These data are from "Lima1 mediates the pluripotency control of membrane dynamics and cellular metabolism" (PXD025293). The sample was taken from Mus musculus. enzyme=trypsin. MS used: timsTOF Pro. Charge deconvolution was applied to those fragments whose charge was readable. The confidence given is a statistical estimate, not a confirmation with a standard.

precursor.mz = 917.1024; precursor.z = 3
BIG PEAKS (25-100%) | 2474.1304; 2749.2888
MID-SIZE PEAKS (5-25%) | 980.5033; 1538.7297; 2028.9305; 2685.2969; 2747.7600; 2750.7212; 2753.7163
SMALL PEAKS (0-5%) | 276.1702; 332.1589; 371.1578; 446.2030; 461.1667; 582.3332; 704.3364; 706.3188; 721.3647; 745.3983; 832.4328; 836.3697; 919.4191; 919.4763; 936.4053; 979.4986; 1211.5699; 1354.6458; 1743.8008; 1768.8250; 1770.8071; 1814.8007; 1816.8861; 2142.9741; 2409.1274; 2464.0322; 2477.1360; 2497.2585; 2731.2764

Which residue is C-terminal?
K (lysine).

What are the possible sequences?
FKPAYNPYTEPSM(ox)EVFSYHQGLK
Certainty: near certain
Could also be: none found

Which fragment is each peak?
276.1702 → b2
332.1589 → int PAY
446.2030 → int PAYN
461.1667 → int EPSM(ox)
582.3332 → y5
704.3364 → b6-NH3
706.3188 → int PAYNPY
721.3647 → b6
745.3983 → y6
832.4328 → y7
836.3697 → b14^2+
979.4986 → y8
1211.5699 → b10
1354.6458 → y11
1538.7297 → y13
1768.8250 → y15
1770.8071 → b15
2028.9305 → y17
2142.9741 → y18
2474.1304 → y21
2749.2888 → precursor

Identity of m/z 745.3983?
That's y6 at m/z 745.3983, in other words the last 6 residues (YHQGLK), charge 1+.

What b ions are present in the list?
b2, b6, b10, b14 and b15.

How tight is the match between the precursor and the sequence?
Expected m/z 917.1037; deviation -1.5 ppm.